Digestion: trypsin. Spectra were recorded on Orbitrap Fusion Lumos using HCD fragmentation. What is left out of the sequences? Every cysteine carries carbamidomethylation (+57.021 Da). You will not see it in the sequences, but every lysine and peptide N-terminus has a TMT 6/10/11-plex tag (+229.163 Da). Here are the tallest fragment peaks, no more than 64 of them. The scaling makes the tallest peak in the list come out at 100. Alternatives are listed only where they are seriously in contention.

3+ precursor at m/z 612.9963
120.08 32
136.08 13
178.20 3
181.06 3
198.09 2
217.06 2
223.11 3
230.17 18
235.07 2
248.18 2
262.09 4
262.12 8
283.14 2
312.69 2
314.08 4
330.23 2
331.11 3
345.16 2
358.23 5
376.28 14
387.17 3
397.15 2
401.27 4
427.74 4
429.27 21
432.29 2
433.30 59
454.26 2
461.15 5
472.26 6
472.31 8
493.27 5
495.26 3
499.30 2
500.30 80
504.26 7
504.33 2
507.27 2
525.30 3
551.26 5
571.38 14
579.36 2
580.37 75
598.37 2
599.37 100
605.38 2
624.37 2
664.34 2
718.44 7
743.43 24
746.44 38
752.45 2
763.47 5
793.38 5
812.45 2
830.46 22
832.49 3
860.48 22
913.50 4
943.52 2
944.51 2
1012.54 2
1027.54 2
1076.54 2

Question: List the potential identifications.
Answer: GAAAVFNM[Oxidation]SYFGK (prob. 0.99)

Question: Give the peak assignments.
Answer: 376.28 y1 | 433.30 y2 | 580.37 y3 | 743.43 y4 | 830.46 y5 | 358.23 b2 | 429.27 b3 | 500.30 b4 | 599.37 b5 | 746.44 b6 | 860.48 b7 | 812.45 y5-H2O | 913.50 y6-CH4SO | 1027.54 y7-CH4SO | 943.52 b8-CH4SO | 1076.54 b9-H2O | 330.23 a2 | 401.27 a3 | 472.31 a4 | 571.38 a5 | 718.44 a6 | 832.49 a7 | 217.06 int(M[Oxidation]S-H2O) | 235.07 int(M[Oxidation]S) | 262.09 int(NM[Oxidation]) | 262.12 int(FN) | 120.08 immonium F | 136.08 immonium Y | 230.17 tag ion